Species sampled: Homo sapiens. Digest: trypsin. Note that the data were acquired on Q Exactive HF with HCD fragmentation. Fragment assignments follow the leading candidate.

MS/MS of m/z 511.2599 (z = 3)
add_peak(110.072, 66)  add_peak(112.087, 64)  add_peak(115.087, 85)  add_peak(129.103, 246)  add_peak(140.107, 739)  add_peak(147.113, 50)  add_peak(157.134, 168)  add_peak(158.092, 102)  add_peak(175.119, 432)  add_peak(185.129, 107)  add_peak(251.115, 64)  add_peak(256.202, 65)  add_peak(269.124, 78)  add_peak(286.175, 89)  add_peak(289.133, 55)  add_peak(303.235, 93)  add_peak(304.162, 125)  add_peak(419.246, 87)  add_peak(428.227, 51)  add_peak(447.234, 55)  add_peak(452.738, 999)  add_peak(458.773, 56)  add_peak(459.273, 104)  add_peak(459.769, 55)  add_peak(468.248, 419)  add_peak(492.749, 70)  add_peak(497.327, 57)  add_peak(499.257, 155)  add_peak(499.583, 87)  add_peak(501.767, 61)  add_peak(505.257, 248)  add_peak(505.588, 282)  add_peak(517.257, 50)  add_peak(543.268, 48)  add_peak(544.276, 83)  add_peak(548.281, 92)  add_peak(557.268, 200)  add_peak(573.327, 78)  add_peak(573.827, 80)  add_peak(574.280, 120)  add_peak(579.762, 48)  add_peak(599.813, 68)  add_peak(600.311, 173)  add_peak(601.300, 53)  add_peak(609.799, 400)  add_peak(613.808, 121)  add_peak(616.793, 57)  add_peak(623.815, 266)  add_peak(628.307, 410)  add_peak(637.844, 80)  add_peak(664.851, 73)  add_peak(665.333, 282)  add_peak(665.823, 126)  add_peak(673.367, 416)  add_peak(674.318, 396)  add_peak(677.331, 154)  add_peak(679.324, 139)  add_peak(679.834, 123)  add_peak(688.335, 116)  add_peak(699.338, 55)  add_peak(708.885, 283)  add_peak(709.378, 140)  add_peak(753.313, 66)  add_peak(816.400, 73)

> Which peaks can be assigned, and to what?
175.119 y(1), 419.246 y(3), 548.281 y(4), 677.331 y(5), 452.738 y(7)++, 517.257 y(8)++, 574.280 y(9)++, 623.815 y(10)++, 468.248 y(11)+++, 499.257 b(4), 628.307 b(5), 699.338 b(6), 428.227 b(7)++, 492.749 b(8)++, 557.268 b(9)++, 613.808 b(10)++, 679.324 b(11)++, 158.092 y(1)-NH3, 289.133 y(2)-NH3, 816.400 y(6)-NH3, 269.124 b(2)-NH3, 600.311 a(5), 505.257 precursor-H2O+++, 505.588 precursor-NH3+++, 112.087 imm. R-NH3

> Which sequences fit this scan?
{"ERVNEAREELMR": 0.99}